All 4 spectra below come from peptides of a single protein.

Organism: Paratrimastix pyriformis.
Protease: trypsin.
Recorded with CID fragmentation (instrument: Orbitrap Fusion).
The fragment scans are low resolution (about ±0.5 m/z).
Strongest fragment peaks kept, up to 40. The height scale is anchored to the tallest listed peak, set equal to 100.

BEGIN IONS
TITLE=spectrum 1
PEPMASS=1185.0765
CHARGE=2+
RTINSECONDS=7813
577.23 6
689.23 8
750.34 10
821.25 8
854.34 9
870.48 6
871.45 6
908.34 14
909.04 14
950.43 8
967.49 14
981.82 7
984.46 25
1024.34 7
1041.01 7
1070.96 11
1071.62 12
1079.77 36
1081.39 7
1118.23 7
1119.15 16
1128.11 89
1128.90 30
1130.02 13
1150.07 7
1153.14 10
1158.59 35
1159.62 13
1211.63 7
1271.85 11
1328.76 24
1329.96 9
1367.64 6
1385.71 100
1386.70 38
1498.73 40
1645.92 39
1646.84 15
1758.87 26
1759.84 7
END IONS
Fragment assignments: y6 = 750.34; y7 = 821.25; b8-NH3 = 854.34; b8 = 871.45; y8 = 908.34; b9-NH3 = 967.49; b9 = 984.46; b10-NH3 = 1024.34; y9 = 1071.62; y20++ = 1079.77; y21-H2O++ = 1119.15; y21++ = 1128.11; y10 = 1158.59; y10 M+1 = 1159.62; b12 = 1211.63; y11 = 1271.85; y12 = 1328.76; y12 M+1 = 1329.96; y13-H2O = 1367.64; y13 = 1385.71; y13 M+1 = 1386.70; y14 = 1498.73; y15 = 1645.92; y15 M+1 = 1646.84; y16 = 1758.87; y16 M+1 = 1759.84
Top hit: NPPSNTLFIGGLSYSASEDMIR (confidence 0.99)

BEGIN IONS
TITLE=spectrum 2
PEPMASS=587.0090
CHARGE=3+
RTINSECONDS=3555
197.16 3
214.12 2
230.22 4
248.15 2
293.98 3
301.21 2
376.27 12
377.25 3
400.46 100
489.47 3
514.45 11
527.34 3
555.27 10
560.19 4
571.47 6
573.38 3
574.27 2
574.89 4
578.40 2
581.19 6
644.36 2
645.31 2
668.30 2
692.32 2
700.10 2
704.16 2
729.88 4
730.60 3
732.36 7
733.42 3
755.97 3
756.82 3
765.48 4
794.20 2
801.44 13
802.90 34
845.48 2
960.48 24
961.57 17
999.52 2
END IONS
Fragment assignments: y3++ = 293.98; b1 = 301.21; y1 = 376.27; y1 M+1 = 377.25; y5++ = 400.46; y2 = 489.47; y7++ = 514.45; prec-H2O+++ = 581.19; b12++ = 692.32; y12++ = 729.88; b6 = 732.36; b6 M+1 = 733.42; b7 = 845.48; b8 = 960.48; b8 M+1 = 961.57
Top hit: (tmt)-AASGSEIDGRPIK(tmt) (confidence 0.99)

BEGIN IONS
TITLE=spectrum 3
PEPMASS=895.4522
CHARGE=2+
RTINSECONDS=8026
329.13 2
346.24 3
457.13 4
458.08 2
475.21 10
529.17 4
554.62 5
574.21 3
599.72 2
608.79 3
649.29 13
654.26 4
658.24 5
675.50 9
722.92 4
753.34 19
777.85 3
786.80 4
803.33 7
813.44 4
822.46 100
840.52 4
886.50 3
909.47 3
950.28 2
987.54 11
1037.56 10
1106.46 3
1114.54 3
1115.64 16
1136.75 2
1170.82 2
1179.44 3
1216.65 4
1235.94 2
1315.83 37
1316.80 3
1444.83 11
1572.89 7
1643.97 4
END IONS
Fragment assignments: y3-NH3 = 329.13; y3 = 346.24; y4-H2O = 457.13; y4 = 475.21; y5 = 574.21; b4 = 654.26; y6-NH3 = 658.24; y6 = 675.50; b5 = 753.34; y7 = 803.33; b6-H2O = 822.46; b6 = 840.52; prec-H2O++ = 886.50; b7 = 987.54; y9 = 1037.56; b8 = 1115.64; y10 = 1136.75; b9 = 1216.65; b10 = 1315.83; b10 M+1 = 1316.80; b11 = 1444.83; b12 = 1572.89; b13 = 1643.97
Top hit: (tmt)-GFGYVSFQTVEQAQ (confidence 0.99)

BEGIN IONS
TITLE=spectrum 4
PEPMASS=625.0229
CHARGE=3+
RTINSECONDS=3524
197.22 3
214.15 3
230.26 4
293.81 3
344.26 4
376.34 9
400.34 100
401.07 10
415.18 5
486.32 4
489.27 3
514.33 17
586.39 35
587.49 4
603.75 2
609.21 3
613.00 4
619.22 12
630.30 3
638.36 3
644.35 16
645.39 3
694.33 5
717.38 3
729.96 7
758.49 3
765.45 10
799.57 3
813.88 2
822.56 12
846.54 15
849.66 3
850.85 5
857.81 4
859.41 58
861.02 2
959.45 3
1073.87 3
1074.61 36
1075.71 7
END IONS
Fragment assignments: y3++ = 293.81; b1 = 344.26; y1 = 376.34; y5++ = 400.34; b3 = 486.32; y2 = 489.27; y7++ = 514.33; y3 = 586.39; y3 M+1 = 587.49; prec-H2O+++ = 619.22; b5 = 630.30; b11++ = 644.35; y11++ = 694.33; b6 = 717.38; y12++ = 729.96; y13++ = 765.45; y5 = 799.57; b7 = 846.54; b8 = 959.45; b9 = 1074.61; b9 M+1 = 1075.71
Top hit: (tmt)-NAASGSEIDGRPIK(tmt) (confidence 0.99)

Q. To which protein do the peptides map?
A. Nucleolin S homeolog (PAPYR_8034, A0ABQ8UBH7).

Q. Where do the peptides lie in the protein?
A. NAASGSEIDGRPIK (226-239), AASGSEIDGRPIK (227-239), NPPSNTLFIGGLSYSASEDMIR (354-375), GFGYVSFQTVEQAQ (498-511).

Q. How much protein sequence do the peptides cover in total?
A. 50 of 562 residues; coverage 9%.